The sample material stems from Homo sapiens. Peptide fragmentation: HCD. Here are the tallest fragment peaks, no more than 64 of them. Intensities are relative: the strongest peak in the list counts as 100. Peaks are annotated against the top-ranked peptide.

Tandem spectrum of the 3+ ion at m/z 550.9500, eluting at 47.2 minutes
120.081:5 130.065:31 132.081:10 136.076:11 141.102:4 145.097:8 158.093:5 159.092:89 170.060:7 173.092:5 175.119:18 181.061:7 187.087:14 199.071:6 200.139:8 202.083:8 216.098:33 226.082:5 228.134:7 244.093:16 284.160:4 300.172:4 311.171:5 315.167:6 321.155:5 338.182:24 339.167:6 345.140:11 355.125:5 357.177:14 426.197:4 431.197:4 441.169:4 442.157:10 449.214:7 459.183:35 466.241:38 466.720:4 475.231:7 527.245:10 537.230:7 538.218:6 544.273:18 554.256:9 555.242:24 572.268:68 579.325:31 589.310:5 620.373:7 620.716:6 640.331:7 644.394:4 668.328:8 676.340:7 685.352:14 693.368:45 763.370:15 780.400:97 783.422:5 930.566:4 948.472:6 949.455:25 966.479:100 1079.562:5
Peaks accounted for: 175.119 (y1 +R), 338.182 (y2 +Y), 466.241 (y3 +Q), 579.325 (y4 +L), 693.368 (y5 +N), 780.400 (y6 +S), 966.479 (y7 +W), 1079.562 (y8 +I), 216.098 (b2 +SQ), 345.140 (b3 +E), 459.183 (b4 +N), 572.268 (b5 +I), 685.352 (b6 +I), 158.093 (y1-NH3), 321.155 (y2-NH3), 449.214 (y3-NH3), 676.340 (y5-NH3), 763.370 (y6-NH3), 948.472 (y7-H2O), 949.455 (y7-NH3), 475.231 (y7-NH3++), 199.071 (b2-NH3), 441.169 (b4-H2O), 442.157 (b4-NH3), 554.256 (b5-H2O), 555.242 (b5-NH3), 668.328 (b6-NH3), 544.273 (a5), 200.139 (internal NI-CO), 202.083 (internal SN), 226.082 (internal EN-H2O), 228.134 (internal NI), 244.093 (internal EN), 300.172 (internal IW), 315.167 (internal SNL), 339.167 (internal ENI-H2O), 357.177 (internal ENI), 136.076 (imm(Y)), 159.092 (imm(W))
Plausible peptides: {"SQENIIWSNLQYR": "99%"}
Elemental formula: C73H111N21O23
Monoisotopic mass: 1649.8162 Da
Matched intensity: 83%
Backbone bonds with an ion: 11 of 12
Protein's organism: Homo sapiens
Order not shown by the fragments: S1-Q2